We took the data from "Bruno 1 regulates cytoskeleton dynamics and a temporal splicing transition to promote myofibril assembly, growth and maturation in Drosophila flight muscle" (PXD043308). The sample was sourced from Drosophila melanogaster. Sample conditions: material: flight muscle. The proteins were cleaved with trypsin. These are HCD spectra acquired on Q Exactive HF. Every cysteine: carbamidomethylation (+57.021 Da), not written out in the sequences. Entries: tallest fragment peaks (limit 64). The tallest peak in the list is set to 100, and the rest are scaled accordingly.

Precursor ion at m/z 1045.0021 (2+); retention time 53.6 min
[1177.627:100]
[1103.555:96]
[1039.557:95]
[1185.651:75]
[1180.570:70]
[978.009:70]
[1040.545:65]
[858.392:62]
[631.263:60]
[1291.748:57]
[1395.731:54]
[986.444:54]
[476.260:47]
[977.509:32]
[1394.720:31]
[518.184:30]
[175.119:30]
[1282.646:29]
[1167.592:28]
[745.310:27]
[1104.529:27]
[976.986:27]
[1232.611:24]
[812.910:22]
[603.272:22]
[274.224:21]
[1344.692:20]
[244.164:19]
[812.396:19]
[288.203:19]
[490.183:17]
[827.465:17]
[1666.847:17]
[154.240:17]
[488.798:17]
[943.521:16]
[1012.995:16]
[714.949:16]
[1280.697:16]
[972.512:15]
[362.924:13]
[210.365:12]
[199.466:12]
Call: GYCHLNIQPDNVVM(+15.99)ASVR (prob. 90%)
Chemical formula: C88H141N27O28S2
Species: Drosophila melanogaster
Precursor neutral mass: 2087.990 Da
Order not fixed by the main ion series: G1-H4, P9-V17
Peak assignments: 175.119 y1 | 490.183 a4 | 518.184 b4 | 603.272 a5 | 631.263 b5 | 745.310 b6 | 858.392 b7 | 986.444 b8 | 1039.557 y10-64 | 1103.555 y10 | 1280.697 y12-64 | 1344.692 y12